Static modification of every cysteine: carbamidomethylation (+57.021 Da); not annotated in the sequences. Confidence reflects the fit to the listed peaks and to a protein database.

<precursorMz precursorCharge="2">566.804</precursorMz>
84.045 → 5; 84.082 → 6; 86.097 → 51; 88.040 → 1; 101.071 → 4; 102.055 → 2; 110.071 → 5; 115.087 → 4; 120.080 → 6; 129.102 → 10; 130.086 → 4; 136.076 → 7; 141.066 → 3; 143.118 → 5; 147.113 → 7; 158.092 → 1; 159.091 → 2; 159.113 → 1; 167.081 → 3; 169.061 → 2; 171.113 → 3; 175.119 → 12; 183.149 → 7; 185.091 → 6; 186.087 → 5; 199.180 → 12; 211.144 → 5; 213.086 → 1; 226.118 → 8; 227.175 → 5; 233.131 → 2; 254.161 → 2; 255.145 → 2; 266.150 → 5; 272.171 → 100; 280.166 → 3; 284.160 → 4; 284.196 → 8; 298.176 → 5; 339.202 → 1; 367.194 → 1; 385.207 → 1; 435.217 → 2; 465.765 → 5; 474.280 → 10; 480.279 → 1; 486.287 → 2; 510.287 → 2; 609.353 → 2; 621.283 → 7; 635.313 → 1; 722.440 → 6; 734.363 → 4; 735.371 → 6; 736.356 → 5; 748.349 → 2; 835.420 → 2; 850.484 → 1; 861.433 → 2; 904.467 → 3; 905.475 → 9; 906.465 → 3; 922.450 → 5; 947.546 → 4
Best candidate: LPSVTFTDPR, probability 50%; IPSVTFTDPR, probability 50%
Observed mass: 1131.593 Da
Fragment ions, assuming the first:
m/z 86.097: imm. L/I
m/z 88.040: imm. D
m/z 120.080: imm. F
m/z 158.092: y1-NH3
m/z 167.081: int(PS-H2O)
m/z 175.119: y1
m/z 183.149: a2
m/z 185.091: int(PS)
m/z 211.144: b2
m/z 213.086: int(DP)
m/z 254.161: y2-H2O
m/z 255.145: y2-NH3
m/z 266.150: int(PSV-H2O)
m/z 272.171: y2
m/z 280.166: b3-H2O
m/z 284.160: int(PSV)
m/z 298.176: b3
m/z 385.207: int(PSVT)
m/z 480.279: b5-H2O
m/z 635.313: y5
m/z 736.356: y6
m/z 835.420: y7
m/z 861.433: b8
m/z 922.450: y8

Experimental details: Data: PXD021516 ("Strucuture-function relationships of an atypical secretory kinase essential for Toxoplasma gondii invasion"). This one is from Toxoplasma gondii GT1. Enzyme used for proteolysis: trypsin. MS/MS acquired on Q Exactive Plus.